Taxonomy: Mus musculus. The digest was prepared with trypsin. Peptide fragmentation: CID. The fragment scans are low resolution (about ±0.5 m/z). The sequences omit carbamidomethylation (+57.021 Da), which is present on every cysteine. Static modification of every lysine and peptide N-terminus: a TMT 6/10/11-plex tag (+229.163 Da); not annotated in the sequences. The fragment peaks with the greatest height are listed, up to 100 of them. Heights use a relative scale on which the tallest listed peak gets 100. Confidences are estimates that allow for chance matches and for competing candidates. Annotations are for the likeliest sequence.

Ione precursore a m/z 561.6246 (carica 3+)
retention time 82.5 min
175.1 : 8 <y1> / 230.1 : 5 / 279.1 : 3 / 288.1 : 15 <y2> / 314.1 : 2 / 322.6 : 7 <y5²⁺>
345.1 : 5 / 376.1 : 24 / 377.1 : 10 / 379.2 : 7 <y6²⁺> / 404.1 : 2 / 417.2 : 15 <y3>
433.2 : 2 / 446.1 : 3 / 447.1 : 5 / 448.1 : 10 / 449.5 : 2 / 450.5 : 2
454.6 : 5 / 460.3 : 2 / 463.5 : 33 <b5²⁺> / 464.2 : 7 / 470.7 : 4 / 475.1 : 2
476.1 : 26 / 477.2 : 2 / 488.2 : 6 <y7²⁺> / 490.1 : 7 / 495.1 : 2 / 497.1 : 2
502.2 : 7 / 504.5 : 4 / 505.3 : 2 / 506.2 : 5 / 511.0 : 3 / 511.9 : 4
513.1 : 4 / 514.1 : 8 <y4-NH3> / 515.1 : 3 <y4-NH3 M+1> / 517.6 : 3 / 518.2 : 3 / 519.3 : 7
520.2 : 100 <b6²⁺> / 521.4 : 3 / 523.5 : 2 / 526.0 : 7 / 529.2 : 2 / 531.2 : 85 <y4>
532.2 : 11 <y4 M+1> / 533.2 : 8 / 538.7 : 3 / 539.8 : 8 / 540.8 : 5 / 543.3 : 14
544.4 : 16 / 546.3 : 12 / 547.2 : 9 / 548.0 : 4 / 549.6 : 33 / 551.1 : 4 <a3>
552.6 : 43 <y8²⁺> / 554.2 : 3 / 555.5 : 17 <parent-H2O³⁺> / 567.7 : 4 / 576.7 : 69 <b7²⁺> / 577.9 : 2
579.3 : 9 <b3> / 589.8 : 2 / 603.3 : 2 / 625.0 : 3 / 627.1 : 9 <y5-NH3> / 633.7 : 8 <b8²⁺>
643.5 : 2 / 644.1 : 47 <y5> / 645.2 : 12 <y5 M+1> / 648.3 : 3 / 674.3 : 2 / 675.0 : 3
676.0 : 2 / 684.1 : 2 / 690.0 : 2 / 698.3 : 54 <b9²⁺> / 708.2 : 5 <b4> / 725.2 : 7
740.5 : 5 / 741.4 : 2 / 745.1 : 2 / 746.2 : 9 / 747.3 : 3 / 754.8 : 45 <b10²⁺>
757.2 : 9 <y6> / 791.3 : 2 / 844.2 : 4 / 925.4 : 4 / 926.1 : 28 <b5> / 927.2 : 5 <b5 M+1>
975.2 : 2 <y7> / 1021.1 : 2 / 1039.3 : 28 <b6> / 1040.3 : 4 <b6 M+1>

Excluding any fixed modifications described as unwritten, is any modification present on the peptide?
Yes, record dioxidation on W5.

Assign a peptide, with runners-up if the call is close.
GYEEW[Dioxidation]LLNEIR
Probability correct: 90%